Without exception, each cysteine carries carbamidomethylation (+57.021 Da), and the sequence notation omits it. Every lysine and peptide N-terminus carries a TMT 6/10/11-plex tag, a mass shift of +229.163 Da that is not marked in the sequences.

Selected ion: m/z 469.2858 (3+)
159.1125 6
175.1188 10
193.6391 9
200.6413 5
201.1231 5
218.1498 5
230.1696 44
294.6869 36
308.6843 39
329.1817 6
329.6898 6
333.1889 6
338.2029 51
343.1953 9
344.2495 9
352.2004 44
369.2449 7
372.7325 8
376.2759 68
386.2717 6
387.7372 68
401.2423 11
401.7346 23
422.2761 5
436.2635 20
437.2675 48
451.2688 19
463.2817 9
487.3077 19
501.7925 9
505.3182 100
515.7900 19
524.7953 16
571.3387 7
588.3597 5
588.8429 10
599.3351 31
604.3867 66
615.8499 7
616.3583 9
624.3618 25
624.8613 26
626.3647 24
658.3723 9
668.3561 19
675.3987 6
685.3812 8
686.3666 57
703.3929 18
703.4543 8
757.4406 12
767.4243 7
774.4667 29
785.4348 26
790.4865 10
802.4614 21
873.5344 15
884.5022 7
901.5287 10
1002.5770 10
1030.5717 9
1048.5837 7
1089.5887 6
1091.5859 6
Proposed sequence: RTESVVEK
Reliability: high
Modifications: only the fixed ones
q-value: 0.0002
Order not shown by the fragments: T2-E3
Identified fragments: 193.6391 [b1(2+)], 230.1696 [whole tag], 308.6843 [b3(2+)], 343.1953 [b4-H2O(2+)], 352.2004 [b4(2+)], 376.2759 [y1], 386.2717 [b1], 401.7346 [b5(2+)], 451.2688 [b6(2+)], 463.2817 [prec-H2O(3+)], 487.3077 [y2-H2O], 505.3182 [y2], 515.7900 [b7(2+)], 599.3351 [b3-NH3], 604.3867 [y3], 616.3583 [b3], 675.3987 [a4], 685.3812 [b4-H2O], 686.3666 [b4-NH3], 703.3929 [b4], 703.4543 [y4], 774.4667 [a5], 785.4348 [b5-NH3], 790.4865 [y5], 802.4614 [b5], 873.5344 [a6], 884.5022 [b6-NH3], 901.5287 [b6], 1002.5770 [a7], 1030.5717 [b7]

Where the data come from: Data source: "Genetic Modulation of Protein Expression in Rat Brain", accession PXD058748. The biological source of the sample is Rattus norvegicus. Conditions of this sample: material: whole brain. The protein sample was treated with trypsin for digestion. Fragmentation: HCD; instrument: Orbitrap Fusion.